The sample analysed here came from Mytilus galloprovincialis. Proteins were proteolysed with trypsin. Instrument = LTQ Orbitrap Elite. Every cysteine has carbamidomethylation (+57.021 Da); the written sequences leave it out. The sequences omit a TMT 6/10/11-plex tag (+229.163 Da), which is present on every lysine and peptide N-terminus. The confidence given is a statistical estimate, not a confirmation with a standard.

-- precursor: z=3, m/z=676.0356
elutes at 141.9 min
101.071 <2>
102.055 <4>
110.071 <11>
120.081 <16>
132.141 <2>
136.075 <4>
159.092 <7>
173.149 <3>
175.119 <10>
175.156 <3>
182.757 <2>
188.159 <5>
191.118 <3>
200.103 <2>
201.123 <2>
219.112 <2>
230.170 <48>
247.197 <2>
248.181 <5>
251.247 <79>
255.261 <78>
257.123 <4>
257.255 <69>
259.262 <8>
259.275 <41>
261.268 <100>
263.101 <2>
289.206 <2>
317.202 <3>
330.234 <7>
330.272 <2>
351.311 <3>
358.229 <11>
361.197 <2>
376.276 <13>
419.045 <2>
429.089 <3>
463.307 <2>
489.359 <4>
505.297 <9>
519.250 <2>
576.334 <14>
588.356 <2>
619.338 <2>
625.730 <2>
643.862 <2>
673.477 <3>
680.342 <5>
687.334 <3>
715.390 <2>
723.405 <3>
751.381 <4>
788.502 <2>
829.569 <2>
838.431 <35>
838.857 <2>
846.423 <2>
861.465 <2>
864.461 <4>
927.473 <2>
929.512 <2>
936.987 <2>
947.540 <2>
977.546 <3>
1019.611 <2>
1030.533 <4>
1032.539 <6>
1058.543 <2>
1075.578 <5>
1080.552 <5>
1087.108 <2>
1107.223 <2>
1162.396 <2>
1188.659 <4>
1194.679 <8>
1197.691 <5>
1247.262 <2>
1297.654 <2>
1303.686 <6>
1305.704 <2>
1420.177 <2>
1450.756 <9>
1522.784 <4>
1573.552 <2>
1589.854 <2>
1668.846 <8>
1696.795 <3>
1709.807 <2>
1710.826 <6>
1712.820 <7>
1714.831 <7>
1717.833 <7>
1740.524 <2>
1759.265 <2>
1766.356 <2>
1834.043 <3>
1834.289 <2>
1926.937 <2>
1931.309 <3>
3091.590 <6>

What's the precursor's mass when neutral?
It is 2025.085 Da, since (m/z − 1.00728) × 3 gives that value.

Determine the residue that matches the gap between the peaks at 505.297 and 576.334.
The separation is 71.037, consistent with alanine (A) at residue mass 71.037.

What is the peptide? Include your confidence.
{"QFAFDLENNKWR": "very strong, 99%"}

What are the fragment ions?
imm. Q 101.071; imm. E 102.055; imm. F 120.081; imm. W 159.092; y_1 175.119; intact tag 230.170; a_1 330.234; b_1 358.229; y_2 361.197; b_2 505.297; b_3 576.334; b_4 723.405; b_5 838.431; y_5-NH3 929.512; y_6-NH3 1058.543; y_6 1075.578; b_7 1080.552; y_7 1188.659; y_8 1303.686; y_9 1450.756; y_11 1668.846

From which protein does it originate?
Uncharacterized protein (MGAL_10B030363, A0A8B6CPB8), residues 124 to 135 (other genes whose proteins hold it: 1).

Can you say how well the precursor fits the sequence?
The expected m/z is 676.0352, making the error +0.6 ppm.